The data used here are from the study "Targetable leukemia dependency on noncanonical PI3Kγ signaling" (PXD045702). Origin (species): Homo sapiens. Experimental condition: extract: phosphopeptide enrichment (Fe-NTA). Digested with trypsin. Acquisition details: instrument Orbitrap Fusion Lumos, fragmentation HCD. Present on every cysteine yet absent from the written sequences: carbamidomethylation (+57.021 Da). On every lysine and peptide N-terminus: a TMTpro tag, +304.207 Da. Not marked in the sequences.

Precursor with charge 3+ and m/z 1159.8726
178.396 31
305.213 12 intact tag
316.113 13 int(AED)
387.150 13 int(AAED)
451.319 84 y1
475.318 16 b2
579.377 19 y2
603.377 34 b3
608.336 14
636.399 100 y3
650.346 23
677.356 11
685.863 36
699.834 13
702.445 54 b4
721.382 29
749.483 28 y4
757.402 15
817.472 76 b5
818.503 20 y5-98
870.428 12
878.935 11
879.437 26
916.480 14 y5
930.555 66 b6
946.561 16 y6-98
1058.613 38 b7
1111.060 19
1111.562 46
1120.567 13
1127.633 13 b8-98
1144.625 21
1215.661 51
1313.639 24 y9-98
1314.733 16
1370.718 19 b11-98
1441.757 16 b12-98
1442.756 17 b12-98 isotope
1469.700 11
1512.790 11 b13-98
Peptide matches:
1) GLQVDLQS[Phospho]DGAAAEDIVAS[Phospho]EQS[Phospho]LGQK (confidence 0.85)
Molecular formula: C125[13C]14H234N33[15N]4O59P3 | Theoretical neutral mass: 3476.6012 Da | Intensity explained: 64% | Cleavages seen: 11 of 25 | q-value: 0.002 | Organism: Homo sapiens | Measured neutral mass: 3476.596 Da | Residues whose order the peaks leave open: G1-L2, S8-Q21